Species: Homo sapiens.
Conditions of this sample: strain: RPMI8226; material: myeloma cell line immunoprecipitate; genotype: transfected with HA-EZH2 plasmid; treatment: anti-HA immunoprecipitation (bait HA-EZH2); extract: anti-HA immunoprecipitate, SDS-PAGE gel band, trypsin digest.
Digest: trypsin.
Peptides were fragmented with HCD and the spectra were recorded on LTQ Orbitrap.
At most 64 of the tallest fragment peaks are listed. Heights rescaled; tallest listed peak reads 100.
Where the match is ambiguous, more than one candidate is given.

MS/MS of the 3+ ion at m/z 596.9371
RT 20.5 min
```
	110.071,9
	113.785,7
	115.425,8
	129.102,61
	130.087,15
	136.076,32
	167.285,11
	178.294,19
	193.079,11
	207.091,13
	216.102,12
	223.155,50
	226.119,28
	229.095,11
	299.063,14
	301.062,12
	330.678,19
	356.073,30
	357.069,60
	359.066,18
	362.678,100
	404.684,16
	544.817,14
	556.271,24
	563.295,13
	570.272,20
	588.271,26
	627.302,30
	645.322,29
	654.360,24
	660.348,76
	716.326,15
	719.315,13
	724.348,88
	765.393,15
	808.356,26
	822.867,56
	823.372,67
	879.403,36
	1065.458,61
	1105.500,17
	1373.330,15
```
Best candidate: SSRQEYGAADPGFTM(ox)R - 90%
Formula: C74H113N23O27S
Bond coverage: 6 of 15
Protein: Leucine-rich repeat and calponin homology domain-containing protein 2 (LRCH2, Q5VUJ6)
Protein positions: 621-636
Protein's organism: Homo sapiens
Precursor neutral mass: 1787.789 Da
Residues the ladder does not order: S1-E5, Y6-G7, A9-D10, F13-R16
Matched peaks: Imm-Y at 136.076 | y6-CH4SO^2 at 330.678 | y6^2 at 362.678 | b7^2 at 404.684 | y5-CH4SO at 563.295 | y4 at 570.272 | b5 at 588.271 | y5 at 627.302 | y6-CH4SO at 660.348 | y6 at 724.348 | b7 at 808.356 | b8 at 879.403 | b10 at 1065.458